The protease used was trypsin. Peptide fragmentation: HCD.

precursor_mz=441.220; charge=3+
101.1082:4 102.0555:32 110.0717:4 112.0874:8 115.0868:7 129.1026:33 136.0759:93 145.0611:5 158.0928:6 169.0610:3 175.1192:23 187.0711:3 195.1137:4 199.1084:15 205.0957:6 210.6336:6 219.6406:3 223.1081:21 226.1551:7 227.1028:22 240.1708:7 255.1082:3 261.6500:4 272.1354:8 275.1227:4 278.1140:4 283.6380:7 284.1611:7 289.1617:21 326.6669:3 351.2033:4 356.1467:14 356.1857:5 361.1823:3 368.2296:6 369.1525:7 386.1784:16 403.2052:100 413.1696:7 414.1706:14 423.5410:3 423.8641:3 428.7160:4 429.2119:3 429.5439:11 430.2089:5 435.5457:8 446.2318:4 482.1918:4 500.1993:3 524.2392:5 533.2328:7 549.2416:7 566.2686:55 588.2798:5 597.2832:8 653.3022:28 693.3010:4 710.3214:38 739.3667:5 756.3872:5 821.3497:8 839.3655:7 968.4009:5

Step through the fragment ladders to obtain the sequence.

The precursor m/z of 441.220 at charge 3+ translates to a neutral mass of 1320.638 Da.

With water plus a proton (19.018) as the starting point, the y ladder from the C-terminus reads:
y1 175.1192: +156.1014 = R
y2 289.1617: +114.0425 = N
y3 403.2052: +114.0435 = N
y4 566.2686: +163.0634 = Y
y5 653.3022: +87.0336 = S
y6 710.3214: +57.0192 = G
y7 839.3655: +129.0441 = E
y8 968.4009: +129.0354 = E
What is left from the last y ion to MH+: 353.24 = an unread stretch

Result: [353.24 Da]EEGSYNNR, incomplete where a mass is shown.

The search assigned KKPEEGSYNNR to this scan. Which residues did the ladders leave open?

353.24: KKP, 353.243 by calculation
The whole peptide comes to 1320.642 Da, against 1320.638 measured.

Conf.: 99%
Annotated peaks: a1+ = 101.1082; imm E = 102.0555; imm R-NH3 = 112.0874; b2++ = 129.1026; imm Y = 136.0759; internal GS = 145.0611; y1-NH3+ = 158.0928; internal EG-H2O = 169.0610; y1+ = 175.1192; internal EG = 187.0711; internal PE-CO = 199.1084; internal KP = 226.1551; internal PE = 227.1028; b2-NH3+ = 240.1708; y2-NH3+ = 272.1354; y4-NH3++ = 275.1227; internal YN = 278.1140; y4++ = 283.6380; y2+ = 289.1617; b6-NH3++ = 326.6669; internal PEE = 356.1467; y3-NH3+ = 386.1784; y3+ = 403.2052; internal PEEG = 413.1696; prec-NH3+++ = 435.5457; internal PEEGS = 500.1993; y9++ = 533.2328; y4-NH3+ = 549.2416; y4+ = 566.2686; y10-H2O++ = 588.2798; y10++ = 597.2832; y5+ = 653.3022; y6-NH3+ = 693.3010; y6+ = 710.3214; b7-NH3+ = 739.3667; b7+ = 756.3872; y7-H2O+ = 821.3497; y7+ = 839.3655; y8+ = 968.4009